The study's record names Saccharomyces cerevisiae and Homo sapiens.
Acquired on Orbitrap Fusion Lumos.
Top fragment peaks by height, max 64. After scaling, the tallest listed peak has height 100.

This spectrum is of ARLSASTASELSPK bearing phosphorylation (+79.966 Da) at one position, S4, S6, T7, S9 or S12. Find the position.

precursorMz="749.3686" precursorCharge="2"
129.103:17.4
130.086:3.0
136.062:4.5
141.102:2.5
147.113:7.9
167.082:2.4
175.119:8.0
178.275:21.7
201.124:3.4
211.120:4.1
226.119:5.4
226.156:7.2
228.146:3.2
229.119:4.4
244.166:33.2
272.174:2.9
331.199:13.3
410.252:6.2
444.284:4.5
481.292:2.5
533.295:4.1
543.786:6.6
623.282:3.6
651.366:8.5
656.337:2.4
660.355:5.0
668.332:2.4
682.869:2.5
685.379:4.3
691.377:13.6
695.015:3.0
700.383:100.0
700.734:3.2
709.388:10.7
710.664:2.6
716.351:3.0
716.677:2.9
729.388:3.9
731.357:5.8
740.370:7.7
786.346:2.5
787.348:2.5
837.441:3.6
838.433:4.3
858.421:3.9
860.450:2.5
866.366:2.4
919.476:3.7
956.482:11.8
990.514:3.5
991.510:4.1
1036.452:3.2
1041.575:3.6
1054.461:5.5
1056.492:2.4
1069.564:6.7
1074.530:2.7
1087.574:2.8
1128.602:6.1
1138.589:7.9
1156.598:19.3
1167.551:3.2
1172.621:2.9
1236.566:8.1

Evidence: y9+ at 919.476 and y10+ at 990.514. Fits S4. Does not fit S6. A modification at S4 accounts for y9+ at 919.476 and y10+ at 990.514, whereas one at T7 does not. y6+ at 660.355, y9+ at 919.476 and y10+ at 990.514: consistent with S4, not with S9. The modified residue is S4: ARLS[Phospho]ASTASELSPK.

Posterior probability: 0.98
Marked peaks: parent-H3PO4++ 700.383 | y2+ 244.166 | b12-H3PO4+ 1156.598 | y1-H2O+ 129.103 | y3+ 331.199 | b10-H3PO4+ 956.482 | b12-H2O+ 1236.566 | y1+ 147.113 | parent-H2O++ 740.370 | y2-H2O+ 226.156 | b11-H3PO4+ 1069.564 | b4-H3PO4+ 410.252 | b10+ 1054.461 | y6+ 660.355 | y4+ 444.284 | y10+ iso1 991.510 | b2-NH3+ 211.120 | y9+ 919.476 | y10+ 990.514 | internal LS 201.124 | b10-H2O+ 1036.452 | b11+ 1167.551 | b2+ 228.146 | y1-NH3+ 130.086 | y12-H3PO4+ 1172.621 | b5-H3PO4+ 481.292